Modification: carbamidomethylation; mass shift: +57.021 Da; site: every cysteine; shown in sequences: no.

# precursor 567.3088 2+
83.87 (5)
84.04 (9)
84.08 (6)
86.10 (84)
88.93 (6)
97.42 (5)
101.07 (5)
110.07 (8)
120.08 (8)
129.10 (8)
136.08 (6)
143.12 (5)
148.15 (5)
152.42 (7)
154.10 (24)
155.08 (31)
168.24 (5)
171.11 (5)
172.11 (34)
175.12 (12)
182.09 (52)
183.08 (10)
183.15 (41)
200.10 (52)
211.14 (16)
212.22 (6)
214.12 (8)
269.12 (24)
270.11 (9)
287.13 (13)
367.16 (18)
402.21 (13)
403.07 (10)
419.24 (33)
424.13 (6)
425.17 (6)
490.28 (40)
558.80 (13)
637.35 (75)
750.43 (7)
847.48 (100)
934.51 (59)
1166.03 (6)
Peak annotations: 175.12 y1 +R | 419.24 y3 +PF | 490.28 y4 +A | 637.35 y5 +F | 750.43 y6 +L | 847.48 y7 +P | 934.51 y8 +S | 200.10 b2 +QA | 287.13 b3 +S | 402.21 y3-17 | 182.09 b2-18 | 183.08 b2-17 | 269.12 b3-18 | 270.11 b3-17 | 367.16 b4-17 | 101.07 a1 | 172.11 a2 | 183.15 internal PL-28 | 211.14 internal PL | 84.04 imm Q-17 | 86.10 imm L/I | 120.08 imm F
Top hit: QASPLFAPFR
Assignment confidence: 99%
PTMs: none; Theoretical neutral mass: 1132.6029 Da; Error: +0.1 ppm; Matched intensity: 80%; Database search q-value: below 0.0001; Protein: Delta-aminolevulinic acid dehydratase (hemB21, A0A060HM47); Protein's organism: Nitrososphaera viennensis; Observed mass: 1132.603 Da; Order taken from the database: Q1-A2, P8-F9

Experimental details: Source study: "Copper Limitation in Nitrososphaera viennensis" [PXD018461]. The sample was sourced from Nitrososphaera viennensis EN76. Sample details: strain: EN76; material: cells; treatment: copper limitation (TETA chelator); time: 13 days; extract: TRIzol protein extract. Digestion was done with trypsin. Analysis was carried out on Q Exactive Plus. The software merged each recognised isotope cluster into one peak at charge 1.